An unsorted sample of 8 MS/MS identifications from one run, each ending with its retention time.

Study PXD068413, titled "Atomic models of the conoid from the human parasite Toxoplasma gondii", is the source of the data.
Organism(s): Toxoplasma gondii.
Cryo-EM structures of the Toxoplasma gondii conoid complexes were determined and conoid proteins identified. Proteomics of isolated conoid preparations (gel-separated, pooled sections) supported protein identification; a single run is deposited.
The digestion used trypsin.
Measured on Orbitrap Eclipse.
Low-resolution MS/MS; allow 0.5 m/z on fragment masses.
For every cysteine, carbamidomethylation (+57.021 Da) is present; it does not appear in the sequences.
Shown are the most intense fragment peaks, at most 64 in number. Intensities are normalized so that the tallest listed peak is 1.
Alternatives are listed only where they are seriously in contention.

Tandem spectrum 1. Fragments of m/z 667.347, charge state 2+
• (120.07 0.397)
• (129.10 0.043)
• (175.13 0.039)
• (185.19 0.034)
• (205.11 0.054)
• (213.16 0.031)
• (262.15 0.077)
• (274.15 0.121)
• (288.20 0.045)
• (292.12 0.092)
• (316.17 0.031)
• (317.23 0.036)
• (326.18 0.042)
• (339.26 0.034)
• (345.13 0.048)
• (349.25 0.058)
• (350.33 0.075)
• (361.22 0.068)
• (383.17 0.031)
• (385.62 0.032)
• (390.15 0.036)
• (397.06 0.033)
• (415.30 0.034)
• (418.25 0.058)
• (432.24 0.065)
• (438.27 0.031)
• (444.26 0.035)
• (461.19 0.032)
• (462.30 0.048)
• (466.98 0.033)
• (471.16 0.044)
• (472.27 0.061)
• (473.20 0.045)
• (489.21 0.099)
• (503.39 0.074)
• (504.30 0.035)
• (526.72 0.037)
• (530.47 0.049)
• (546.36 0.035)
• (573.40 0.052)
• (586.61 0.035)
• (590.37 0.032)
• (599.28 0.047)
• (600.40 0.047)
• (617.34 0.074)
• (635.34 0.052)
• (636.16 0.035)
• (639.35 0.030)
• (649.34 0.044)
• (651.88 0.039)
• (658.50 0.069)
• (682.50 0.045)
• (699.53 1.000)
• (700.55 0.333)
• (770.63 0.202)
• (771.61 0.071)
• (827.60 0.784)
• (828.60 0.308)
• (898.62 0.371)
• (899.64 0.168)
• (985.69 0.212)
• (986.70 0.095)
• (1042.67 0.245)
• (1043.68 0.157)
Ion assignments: 175.13 [y1] | 262.15 [y2] | 361.22 [y3] | 432.24 [y4] | 503.39 [y5] | 699.53 [y7] | 350.33 [y7^2] | 770.63 [y8] | 827.60 [y9] | 898.62 [y10] | 985.69 [y11] | 1042.67 [y12] | 292.12 [b3] | 349.25 [b4] | 635.34 [b8] | 415.30 [y4-17] | 682.50 [y7-17] | 274.15 [b3-18] | 418.25 [b5-18] | 489.21 [b6-18] | 546.36 [b7-18] | 617.34 [b8-18] | 658.50 [p-18^2] | 120.07 [F immonium] | 700.55 [y7 M+1] | 771.61 [y8 M+1] | 828.60 [y9 M+1] | 899.64 [y10 M+1] | 986.70 [y11 M+1] | 1043.68 [y12 M+1]
ID: GSFGSAGAPVAAVSR (confidence 99%)
tR = 39.0 min

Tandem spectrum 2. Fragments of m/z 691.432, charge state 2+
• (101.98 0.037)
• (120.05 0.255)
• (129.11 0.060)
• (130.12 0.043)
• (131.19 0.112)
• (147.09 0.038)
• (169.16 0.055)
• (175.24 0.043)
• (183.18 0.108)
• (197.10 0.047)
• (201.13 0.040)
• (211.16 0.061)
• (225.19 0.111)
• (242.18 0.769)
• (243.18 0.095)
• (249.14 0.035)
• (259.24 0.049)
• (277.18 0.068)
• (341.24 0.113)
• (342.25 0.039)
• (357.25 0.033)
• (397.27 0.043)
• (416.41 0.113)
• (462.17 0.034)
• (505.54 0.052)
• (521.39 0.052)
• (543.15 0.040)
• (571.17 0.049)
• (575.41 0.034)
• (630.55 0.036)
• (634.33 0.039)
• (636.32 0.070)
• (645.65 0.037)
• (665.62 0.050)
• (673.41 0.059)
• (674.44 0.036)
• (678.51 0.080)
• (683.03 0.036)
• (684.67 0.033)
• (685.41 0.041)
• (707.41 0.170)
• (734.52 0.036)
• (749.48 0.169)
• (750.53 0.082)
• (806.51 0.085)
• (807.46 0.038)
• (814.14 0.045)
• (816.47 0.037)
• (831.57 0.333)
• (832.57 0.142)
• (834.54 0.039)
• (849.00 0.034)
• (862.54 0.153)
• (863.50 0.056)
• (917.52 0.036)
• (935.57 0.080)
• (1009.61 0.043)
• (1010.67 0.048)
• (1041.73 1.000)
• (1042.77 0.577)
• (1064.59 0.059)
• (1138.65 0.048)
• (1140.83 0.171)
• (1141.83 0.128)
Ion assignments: 175.24 [y1] | 734.52 [y6] | 831.57 [y7] | 416.41 [y7^2] | 1041.73 [y9] | 521.39 [y9^2] | 1140.83 [y10] | 242.18 [b2] | 341.24 [b3] | 834.54 [b8] | 225.19 [b2-17] | 816.47 [b8-18] | 707.41 [a7] | 806.51 [a8] | 120.05 [F immonium] | 832.57 [y7 M+1] | 1042.77 [y9 M+1] | 1141.83 [y10 M+1]
ID: LQVPIPSVLLFR (confidence 99%)
tR = 102.2 min

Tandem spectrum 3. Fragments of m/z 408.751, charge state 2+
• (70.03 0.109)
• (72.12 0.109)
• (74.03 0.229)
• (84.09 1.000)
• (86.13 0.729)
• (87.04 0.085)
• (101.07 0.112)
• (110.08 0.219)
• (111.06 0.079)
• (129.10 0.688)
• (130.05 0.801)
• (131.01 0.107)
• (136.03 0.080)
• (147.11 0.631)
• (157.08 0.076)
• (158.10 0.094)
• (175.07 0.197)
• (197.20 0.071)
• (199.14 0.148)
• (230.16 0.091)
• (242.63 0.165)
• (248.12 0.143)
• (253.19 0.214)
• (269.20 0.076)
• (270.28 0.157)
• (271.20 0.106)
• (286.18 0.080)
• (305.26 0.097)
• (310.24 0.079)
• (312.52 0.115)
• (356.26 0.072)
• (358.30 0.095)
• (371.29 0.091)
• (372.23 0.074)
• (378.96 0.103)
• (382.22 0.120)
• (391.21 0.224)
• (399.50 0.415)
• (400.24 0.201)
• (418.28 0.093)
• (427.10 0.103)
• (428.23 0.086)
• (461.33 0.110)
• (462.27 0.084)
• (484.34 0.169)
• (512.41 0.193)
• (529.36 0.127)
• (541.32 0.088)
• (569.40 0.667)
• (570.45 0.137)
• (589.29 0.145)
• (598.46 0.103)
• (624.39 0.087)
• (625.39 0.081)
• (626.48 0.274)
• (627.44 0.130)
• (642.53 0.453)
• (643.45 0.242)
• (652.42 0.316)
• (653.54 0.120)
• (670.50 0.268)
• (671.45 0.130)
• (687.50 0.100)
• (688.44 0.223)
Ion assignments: 147.11 [y1] | 305.26 [y3] | 418.28 [y4] | 270.28 [b2] | 512.41 [b4] | 569.40 [b5] | 670.50 [b6] | 129.10 [y1-18] | 529.36 [y5-18] | 253.19 [b2-17] | 382.22 [b3-17] | 652.42 [b6-18] | 371.29 [a3] | 570.45 [b5 M+1] | 653.54 [b6-18 M+1] | 671.45 [b6 M+1]
ID: LRELGTK (confidence 95%)
tR = 13.3 min

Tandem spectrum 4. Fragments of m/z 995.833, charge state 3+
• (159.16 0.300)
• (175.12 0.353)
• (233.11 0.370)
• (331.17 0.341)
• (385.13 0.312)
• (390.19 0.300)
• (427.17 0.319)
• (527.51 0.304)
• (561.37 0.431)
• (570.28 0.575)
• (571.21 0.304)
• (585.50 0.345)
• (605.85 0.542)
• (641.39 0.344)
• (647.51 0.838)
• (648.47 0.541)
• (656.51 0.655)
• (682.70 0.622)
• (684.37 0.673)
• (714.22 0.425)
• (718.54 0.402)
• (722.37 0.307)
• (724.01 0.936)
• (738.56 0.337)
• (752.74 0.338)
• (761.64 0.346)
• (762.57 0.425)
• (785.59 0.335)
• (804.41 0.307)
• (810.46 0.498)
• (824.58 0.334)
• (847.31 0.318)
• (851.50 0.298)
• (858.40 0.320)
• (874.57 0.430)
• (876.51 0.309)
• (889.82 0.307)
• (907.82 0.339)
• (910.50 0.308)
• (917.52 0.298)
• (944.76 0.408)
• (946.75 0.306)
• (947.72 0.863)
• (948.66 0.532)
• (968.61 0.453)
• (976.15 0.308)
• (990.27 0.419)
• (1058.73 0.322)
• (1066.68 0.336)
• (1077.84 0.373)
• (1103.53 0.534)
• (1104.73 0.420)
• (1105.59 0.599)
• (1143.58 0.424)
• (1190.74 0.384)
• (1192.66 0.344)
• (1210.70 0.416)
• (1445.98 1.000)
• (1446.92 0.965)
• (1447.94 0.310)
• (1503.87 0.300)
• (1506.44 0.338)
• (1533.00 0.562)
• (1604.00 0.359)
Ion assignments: 761.64 [y7] | 876.51 [y8] | 947.72 [y9] | 1190.74 [y12] | 1445.98 [y15] | 1533.00 [y16] | 1604.00 [y17] | 585.50 [b5] | 684.37 [b6] | 1210.70 [b12] | 175.12 [y1 or b2] | 1103.53 [y24^2 or y11] | 990.27 [p-18^3] | 948.66 [y9 M+1] | 1446.92 [y15 M+1]
ID: SSHLCVPTADAATAASPASSGVADLAAFLAR (confidence 99%)
tR = 94.0 min

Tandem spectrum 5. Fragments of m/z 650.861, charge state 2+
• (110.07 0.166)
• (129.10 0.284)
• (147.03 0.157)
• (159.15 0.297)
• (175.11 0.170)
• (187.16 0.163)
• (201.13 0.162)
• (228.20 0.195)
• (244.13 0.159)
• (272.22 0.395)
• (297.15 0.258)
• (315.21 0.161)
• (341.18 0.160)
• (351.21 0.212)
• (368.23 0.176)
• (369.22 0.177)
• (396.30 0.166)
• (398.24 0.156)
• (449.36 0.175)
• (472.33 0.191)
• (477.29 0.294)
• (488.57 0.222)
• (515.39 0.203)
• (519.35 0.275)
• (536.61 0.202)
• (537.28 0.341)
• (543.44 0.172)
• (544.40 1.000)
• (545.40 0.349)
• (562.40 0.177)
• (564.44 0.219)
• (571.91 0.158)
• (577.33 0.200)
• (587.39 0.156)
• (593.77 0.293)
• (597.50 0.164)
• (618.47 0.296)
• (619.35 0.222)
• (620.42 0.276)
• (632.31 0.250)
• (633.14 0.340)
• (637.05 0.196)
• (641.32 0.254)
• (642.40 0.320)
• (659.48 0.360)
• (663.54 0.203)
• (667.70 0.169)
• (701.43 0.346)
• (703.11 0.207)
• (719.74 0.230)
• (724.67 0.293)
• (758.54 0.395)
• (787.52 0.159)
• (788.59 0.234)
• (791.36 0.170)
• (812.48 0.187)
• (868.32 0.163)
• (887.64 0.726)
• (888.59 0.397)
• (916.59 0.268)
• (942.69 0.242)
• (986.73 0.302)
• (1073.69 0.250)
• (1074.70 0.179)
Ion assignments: 544.40 [y5] | 659.48 [y6] | 758.54 [y7] | 887.64 [y8] | 986.73 [y9] | 1073.69 [y10] | 537.28 [y10^2] | 228.20 [b3] | 315.21 [b4] | 543.44 [b6] | 297.15 [b4-18] | 396.30 [b5-18] | 515.39 [a6] | 545.40 [y5 M+1] | 888.59 [y8 M+1] | 1074.70 [y10 M+1]
ID: GGISVEVDPATKK (confidence 99%)
tR = 26.1 min

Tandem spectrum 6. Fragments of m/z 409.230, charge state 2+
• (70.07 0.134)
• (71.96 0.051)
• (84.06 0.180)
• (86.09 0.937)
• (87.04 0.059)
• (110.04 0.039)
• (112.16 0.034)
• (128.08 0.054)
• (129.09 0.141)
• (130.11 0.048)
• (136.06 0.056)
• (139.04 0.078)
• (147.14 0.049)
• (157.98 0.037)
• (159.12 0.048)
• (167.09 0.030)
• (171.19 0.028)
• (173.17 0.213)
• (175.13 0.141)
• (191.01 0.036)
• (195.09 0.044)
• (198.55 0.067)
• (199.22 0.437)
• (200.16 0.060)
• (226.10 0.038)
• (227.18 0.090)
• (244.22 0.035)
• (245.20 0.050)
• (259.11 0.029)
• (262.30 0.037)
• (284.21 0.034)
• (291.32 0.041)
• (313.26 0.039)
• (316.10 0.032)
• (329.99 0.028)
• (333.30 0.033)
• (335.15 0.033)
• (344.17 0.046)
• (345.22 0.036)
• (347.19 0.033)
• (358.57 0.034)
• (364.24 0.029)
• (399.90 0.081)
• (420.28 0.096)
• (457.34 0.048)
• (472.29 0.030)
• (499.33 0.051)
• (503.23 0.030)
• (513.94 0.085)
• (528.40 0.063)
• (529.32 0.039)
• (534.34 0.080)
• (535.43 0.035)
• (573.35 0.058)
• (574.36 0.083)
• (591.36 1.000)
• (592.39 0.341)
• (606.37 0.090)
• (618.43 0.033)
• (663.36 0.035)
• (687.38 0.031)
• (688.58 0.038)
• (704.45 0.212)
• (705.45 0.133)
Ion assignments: 175.13 [y1] | 262.30 [y2] | 333.30 [y3] | 420.28 [y4] | 534.34 [y5] | 591.36 [y6] | 704.45 [y7] | 227.18 [b2] | 284.21 [b3] | 244.22 [y2-18] | 245.20 [y2-17] | 573.35 [y6-18] | 574.36 [y6-17] | 687.38 [y7-17] | 199.22 [a2] | 457.34 [a5] | 528.40 [a6] | 535.43 [y5 M+1] | 592.39 [y6 M+1]
ID: LLGNSASR (confidence 99%)
tR = 13.9 min

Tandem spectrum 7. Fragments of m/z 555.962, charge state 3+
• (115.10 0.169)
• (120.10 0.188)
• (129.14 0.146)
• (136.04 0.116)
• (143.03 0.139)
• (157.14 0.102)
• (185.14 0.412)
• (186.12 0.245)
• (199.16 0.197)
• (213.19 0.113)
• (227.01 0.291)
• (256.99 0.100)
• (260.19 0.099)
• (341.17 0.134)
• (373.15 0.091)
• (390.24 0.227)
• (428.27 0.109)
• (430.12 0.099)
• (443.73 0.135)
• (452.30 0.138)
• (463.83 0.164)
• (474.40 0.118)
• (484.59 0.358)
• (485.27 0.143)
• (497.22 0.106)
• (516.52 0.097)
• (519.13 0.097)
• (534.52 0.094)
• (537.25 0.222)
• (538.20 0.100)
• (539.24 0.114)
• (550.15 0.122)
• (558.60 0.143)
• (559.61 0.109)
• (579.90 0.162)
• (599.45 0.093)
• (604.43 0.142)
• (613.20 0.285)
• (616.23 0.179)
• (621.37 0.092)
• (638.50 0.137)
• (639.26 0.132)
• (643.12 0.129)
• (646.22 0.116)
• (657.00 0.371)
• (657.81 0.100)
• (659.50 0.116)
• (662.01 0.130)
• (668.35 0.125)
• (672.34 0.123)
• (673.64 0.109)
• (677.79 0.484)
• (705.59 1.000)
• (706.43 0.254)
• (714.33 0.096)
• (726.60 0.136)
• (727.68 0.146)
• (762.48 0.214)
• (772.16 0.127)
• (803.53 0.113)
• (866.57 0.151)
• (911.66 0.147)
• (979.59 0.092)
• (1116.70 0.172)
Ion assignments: 390.24 [y4] | 537.25 [y5] | 638.50 [y6] | 866.57 [y8] | 979.59 [y9] | 1116.70 [y10] | 657.00 [y12^2] | 705.59 [y13^2] | 762.48 [y14^2] | 143.03 [b2] | 256.99 [b3] | 157.14 [y1-18] | 621.37 [y6-17] | 115.10 [a2] | 373.15 [y10^3 or y4-17] | 120.10 [F immonium] | 538.20 [y5 M+1]
ID: AANPPVHLDITFGTGR (confidence 99%)
tR = 65.4 min

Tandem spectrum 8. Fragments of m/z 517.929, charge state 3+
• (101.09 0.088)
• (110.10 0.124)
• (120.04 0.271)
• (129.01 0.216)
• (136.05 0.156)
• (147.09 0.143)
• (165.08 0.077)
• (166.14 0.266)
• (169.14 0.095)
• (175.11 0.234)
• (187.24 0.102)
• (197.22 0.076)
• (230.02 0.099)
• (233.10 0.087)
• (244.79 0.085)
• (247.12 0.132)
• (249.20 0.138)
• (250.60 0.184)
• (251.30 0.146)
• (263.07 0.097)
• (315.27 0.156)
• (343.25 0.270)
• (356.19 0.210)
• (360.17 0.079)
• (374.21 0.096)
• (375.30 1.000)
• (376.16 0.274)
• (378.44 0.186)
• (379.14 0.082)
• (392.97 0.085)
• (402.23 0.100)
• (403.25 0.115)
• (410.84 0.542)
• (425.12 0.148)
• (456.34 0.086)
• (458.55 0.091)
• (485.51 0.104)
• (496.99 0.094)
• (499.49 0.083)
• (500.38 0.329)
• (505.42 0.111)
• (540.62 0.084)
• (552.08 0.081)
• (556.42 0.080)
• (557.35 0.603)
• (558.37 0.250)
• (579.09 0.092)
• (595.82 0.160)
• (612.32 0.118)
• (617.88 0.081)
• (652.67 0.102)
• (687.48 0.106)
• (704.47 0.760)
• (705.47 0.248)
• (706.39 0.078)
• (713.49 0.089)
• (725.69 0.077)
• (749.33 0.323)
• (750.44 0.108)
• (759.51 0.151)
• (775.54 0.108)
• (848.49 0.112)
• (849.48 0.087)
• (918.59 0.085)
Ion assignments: 175.11 [y1] | 403.25 [y3] | 500.38 [y4] | 557.35 [y5] | 704.47 [y6] | 402.23 [y7^2] | 918.59 [y8] | 374.21 [b3] | 749.33 [b6] | 375.30 [b6^2] | 848.49 [b7] | 356.19 [b3-18] | 110.10 [H immonium] | 120.04 [F immonium] | 558.37 [y5 M+1] | 705.47 [y6 M+1] | 750.44 [b6 M+1]
ID: HVHLM[Oxidation]DVFGPVER (confidence 99%)
tR = 46.9 min